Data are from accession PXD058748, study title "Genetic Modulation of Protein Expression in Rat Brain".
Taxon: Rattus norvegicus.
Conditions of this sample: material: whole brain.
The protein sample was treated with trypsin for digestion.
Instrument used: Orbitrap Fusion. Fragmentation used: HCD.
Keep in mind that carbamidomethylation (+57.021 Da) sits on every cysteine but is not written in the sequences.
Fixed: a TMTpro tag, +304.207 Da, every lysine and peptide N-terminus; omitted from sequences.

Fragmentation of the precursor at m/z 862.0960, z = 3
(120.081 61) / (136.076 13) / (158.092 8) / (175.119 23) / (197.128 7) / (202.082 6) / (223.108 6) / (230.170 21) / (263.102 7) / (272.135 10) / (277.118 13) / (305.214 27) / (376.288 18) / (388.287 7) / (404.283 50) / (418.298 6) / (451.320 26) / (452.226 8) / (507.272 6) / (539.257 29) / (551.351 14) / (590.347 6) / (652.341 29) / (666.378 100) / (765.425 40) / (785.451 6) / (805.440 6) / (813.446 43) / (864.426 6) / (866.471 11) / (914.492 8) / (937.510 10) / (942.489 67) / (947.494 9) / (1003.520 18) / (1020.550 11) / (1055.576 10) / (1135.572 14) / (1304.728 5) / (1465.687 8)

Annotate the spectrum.
175.119 -> y1 +R | 452.226 -> y3 +YN | 539.257 -> y4 +S | 652.341 -> y5 +L | 765.425 -> y6 +L | 866.471 -> y7 +T | 937.510 -> y8 +A | 404.283 -> b1 +V | 551.351 -> b2 +F | 666.378 -> b3 +D | 813.446 -> b4 +F | 942.489 -> b5 +E | 1055.576 -> b6 +L | 158.092 -> y1-NH3 | 272.135 -> y2-NH3 | 1020.550 -> y9-CH4SO | 1135.572 -> y10-CH4SO | 1465.687 -> y13-CH4SO | 376.288 -> a1 | 785.451 -> a4 | 914.492 -> a5 | 202.082 -> int(SN) | 263.102 -> int(FD) | 277.118 -> int(FE) | 120.081 -> immonium F | 136.076 -> immonium Y | 305.214 -> whole tag

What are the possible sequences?
VFDFELSNEDM(ox)ATLLSYNR (0.90)

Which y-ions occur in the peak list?
y1, y3, y4, y5, y6, y7 and y8.